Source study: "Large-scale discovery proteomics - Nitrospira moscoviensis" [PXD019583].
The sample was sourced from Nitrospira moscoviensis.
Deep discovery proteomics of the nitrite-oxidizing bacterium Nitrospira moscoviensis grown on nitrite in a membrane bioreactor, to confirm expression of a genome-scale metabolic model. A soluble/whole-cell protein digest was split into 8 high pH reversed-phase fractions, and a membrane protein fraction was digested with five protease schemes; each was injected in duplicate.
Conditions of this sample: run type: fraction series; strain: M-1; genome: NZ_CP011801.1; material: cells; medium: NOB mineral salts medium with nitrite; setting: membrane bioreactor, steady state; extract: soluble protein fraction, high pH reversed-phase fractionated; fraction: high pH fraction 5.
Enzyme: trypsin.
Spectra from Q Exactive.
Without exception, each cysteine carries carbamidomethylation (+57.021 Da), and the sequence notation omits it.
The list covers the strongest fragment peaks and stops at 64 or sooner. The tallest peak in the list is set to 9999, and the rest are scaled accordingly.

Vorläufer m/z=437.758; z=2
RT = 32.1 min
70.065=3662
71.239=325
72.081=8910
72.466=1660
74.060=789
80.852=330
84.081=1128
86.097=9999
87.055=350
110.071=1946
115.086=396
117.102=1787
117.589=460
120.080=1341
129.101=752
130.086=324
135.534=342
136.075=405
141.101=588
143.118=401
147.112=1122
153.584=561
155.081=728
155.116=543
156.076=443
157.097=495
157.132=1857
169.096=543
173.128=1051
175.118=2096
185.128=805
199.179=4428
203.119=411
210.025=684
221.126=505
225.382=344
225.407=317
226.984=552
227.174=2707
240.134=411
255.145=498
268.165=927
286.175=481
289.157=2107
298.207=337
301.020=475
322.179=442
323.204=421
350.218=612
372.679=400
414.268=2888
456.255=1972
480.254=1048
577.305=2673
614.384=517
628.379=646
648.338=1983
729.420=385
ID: LLAPAAYR (high, 95%)
Modifications: none; Calculated monoisotopic mass: 873.5072 Da; Bonds covered: 4 of 7; Taxon: Nitrospira moscoviensis; Residues whose order the peaks leave open: A5-Y7
Fragment matches:
immonium L/I 86.097
a2 199.179
immonium P 70.065
b2 227.174
y5 577.305
y5²⁺ 289.157
y1 175.118
y6 648.338
internal LA-CO 157.132
y4 480.254
internal LA 185.128
internal AP-CO 141.101
internal AP 169.096
internal APA 240.134
immonium Y 136.075
b3 298.207